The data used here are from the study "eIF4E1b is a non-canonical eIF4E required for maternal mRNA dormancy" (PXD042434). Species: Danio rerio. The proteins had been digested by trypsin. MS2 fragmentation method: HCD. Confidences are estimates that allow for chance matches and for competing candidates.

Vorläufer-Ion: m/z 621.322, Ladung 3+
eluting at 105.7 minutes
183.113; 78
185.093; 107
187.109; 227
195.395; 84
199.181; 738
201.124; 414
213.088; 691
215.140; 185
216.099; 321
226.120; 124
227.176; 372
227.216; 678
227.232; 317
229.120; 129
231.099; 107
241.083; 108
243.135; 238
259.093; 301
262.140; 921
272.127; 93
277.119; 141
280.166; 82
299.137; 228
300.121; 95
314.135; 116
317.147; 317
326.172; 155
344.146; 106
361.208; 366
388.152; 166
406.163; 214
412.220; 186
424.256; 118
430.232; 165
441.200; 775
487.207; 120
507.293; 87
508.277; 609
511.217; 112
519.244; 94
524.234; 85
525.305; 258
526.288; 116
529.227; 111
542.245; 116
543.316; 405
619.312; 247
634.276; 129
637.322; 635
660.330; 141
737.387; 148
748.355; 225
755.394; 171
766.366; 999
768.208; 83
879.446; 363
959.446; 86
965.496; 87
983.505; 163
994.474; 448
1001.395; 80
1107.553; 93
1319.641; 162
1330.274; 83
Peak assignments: int LS-H2O (183.113), int PD-CO (185.093), a2+ (199.181), int LS (201.124), int PD (213.088), int LE-CO (215.140), int SQ (216.099), b2+ (227.176), int DL (229.120), int EE-CO (231.099), int EE-H2O (241.083), int LE (243.135), int EE (259.093), y2+ (262.140), int EF (277.119), int SQT-H2O (299.137), int TPD (314.135), int SQT (317.147), int PDL (326.172), int DLD (344.146), y3+ (361.208), int EEF-H2O (388.152), int EEF (406.163), b4-H2O+ (424.256), int LSQT (430.232), int PDLD (441.200), int DLEE (487.207), y4+ (508.277), int LEEF (519.244), b5-H2O+ (525.305), b5-NH3+ (526.288), b5+ (543.316), y5-H2O+ (619.312), y5+ (637.322), y11++ (660.330), b7-H2O+ (737.387), y6-H2O+ (748.355), b7+ (755.394), y6+ (766.366), y7+ (879.446), b9-H2O+ (965.496), b9+ (983.505), y8+ (994.474), y9+ (1107.553), y11+ (1319.641)
Top hit: LLSQTPDLDLEEFVDK
Conf.: 99%
Modified residues: none
Backbone bonds with an ion: 10 of 15
Protein match: Calnexin (canx, F1QKS4)